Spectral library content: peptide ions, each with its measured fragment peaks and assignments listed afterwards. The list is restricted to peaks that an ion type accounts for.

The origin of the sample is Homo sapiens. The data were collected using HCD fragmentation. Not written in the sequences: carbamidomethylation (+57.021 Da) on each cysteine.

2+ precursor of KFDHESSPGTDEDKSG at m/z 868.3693
244.127 10 internal-DK, 253.093 5 internal-DH, 267.107 5 internal-HE, 291.165 34 y3, 391.195 37 b3, 406.189 23 y4, 528.256 14 b4, 535.234 12 y5,
650.260 9 y6, 657.296 34 b5, 723.298 9 b13 2+, 726.323 7 b6-H2O, 744.325 34 b6, 787.337 41 b14 2+, 804.325 13 y15 2+, 813.352 44 b7-H2O,
830.855 30 b15 2+, 831.359 100 b7, 859.362 51 precursor-H2O 2+, 859.870 59 precursor-NH3 2+, 905.383 59 y9, 992.411 10 y10, 1079.440 13 y11, 1201.510 12 b11,
1330.557 21 b12, 1345.551 21 y13, 1445.593 44 b13
Match confidence: 0.90

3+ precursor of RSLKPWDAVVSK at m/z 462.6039
129.103 100 y1-H2O, 130.087 39 y1-NH3, 143.119 9 internal-AV-CO, 147.114 30 y1, 159.092 9 imm W, 171.114 9 internal-AV, 187.072 8 internal-DA, 216.135 20 y2-H2O,
227.116 13 b2-NH3, 234.146 53 y2, 244.142 12 b2, 256.146 24 internal-PW-CO, 284.141 32 internal-PW, 286.142 22 internal-DAV, 291.692 8 b5 2+, 329.231 27 a3,
333.215 23 y3, 357.226 29 b3, 373.152 8 internal-WDA, 384.732 14 b6 2+, 399.169 43 internal-PWD, 432.285 7 y4, 433.238 12 b7-H2O 2+, 442.248 13 b7 2+,
451.246 12 y8 2+, 468.296 20 b4-NH3, 468.761 7 b8-H2O 2+, 470.206 20 internal-PWDA, 477.765 10 b8 2+, 485.323 82 b4, 503.322 19 y5, 518.294 9 b9-H2O 2+,
527.300 20 b9 2+, 569.275 10 internal-PWDAV, 618.349 26 y6, 768.451 8 b6, 804.430 17 y7, 883.480 13 b7, 901.483 7 y8
Match confidence: 0.99

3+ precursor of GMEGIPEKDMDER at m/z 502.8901
104.053 7 imm M, 158.092 2 y1-NH3, 161.074 65 a2, 169.061 5 internal-EG-H2O, 175.119 20 y1, 187.071 15 internal-EG, 189.069 31 b2, 199.107 12 internal-PE-CO,
227.102 19 internal-PE, 304.161 83 y2, 318.111 4 b3, 355.197 7 internal-PEK, 375.132 2 b4, 397.175 7 y6 2+, 470.221 5 internal-PEKD, 490.196 3 internal-KDMD,
501.216 2 y8-H2O 2+, 510.226 100 y8 2+, 550.228 10 y4, 566.766 3 y9 2+, 595.278 7 y10 2+, 650.793 17 y11-H2O 2+, 659.798 19 y11 2+, 665.254 20 y5,
716.289 15 internal-PEKDMD, 793.349 23 y6, 922.392 8 y7, 1019.444 37 y8
Match confidence: 0.99

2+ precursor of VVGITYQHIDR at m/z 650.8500
110.071 3 imm H, 136.076 4 imm Y, 143.118 13 internal-GI-CO, 171.114 5 internal-GI, 171.149 68 a2, 175.119 20 y1, 199.144 30 b2, 254.149 3 internal-GIT-H2O,
256.166 46 b3, 270.181 3 internal-VGI, 272.161 6 internal-GIT, 290.146 8 y2, 341.255 15 a4, 369.250 3 b4, 371.228 3 internal-VGIT, 403.231 8 y3,
416.209 4 y6 2+, 466.734 20 y7 2+, 523.272 9 y8 2+, 540.289 23 y4, 542.784 4 y9-H2O 2+, 543.276 3 y9-NH3 2+, 551.786 34 y9 2+, 601.321 19 y10 2+,
668.348 21 y5, 831.411 35 y6, 915.437 4 y7-NH3, 932.459 91 y7, 1045.547 9 y8, 1084.552 4 y9-H2O, 1085.537 5 y9-NH3, 1102.565 100 y9,
1201.630 6 y10
Match confidence: 0.90

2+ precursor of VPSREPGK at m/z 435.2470
129.103 10 y1-H2O, 130.087 6 y1-NH3, 147.114 7 y1, 169.134 6 a2, 185.093 1 internal-PS, 186.125 3 y2-H2O, 197.130 3 b2, 204.135 5 y2,
283.178 3 y3-H2O, 301.189 26 y3, 337.186 1 y6 2+, 341.195 5 internal-PSR, 373.185 2 internal-SRE, 376.708 13 y7-H2O 2+, 377.204 7 y7-NH3 2+, 385.713 100 y7 2+,
412.222 2 y4-H2O, 426.243 2 precursor-H2O 2+, 440.265 3 b4, 470.238 18 internal-PSRE, 541.313 6 a5, 567.291 2 internal-PSREP, 569.307 10 b5, 586.334 3 y5,
624.313 12 internal-PSREPG, 655.355 8 y6-H2O, 656.346 5 y6-NH3, 673.366 36 y6, 695.390 2 a7, 723.382 5 b7, 752.409 6 y7-H2O, 770.419 46 y7
Match confidence: 0.99